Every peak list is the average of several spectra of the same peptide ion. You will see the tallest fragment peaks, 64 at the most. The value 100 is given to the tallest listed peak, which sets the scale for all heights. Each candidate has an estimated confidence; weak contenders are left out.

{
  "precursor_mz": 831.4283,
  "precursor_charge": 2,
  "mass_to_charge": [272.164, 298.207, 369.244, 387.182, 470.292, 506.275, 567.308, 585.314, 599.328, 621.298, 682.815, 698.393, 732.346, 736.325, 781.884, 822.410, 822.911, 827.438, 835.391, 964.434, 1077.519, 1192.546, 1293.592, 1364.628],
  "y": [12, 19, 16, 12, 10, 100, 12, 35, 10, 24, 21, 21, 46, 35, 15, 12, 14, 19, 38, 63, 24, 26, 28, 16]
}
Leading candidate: VVVATDIEVDDPHPR
Certainty: 99%
Lower-ranked matches: none close
PTMs: none; Explained intensity: 98%
Peak identities: 272.164 [y2+], 298.207 [b3+], 369.244 [b4+], 387.182 [internal-VATD], 470.292 [b5+], 506.275 [y4+], 567.308 [b6-H2O+], 585.314 [b6+], 621.298 [y5+], 682.815 [y12++], 698.393 [b7+], 732.346 [y13++], 736.325 [y6+], 781.884 [y14++], 822.410 [parent-H2O++], 822.911 [parent-NH3++], 827.438 [b8+], 835.391 [y7+], 964.434 [y8+], 1077.519 [y9+], 1192.546 [y10+], 1293.592 [y11+], 1364.628 [y12+]

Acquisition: The origin of the sample is Zea mays. The data were collected using CID fragmentation.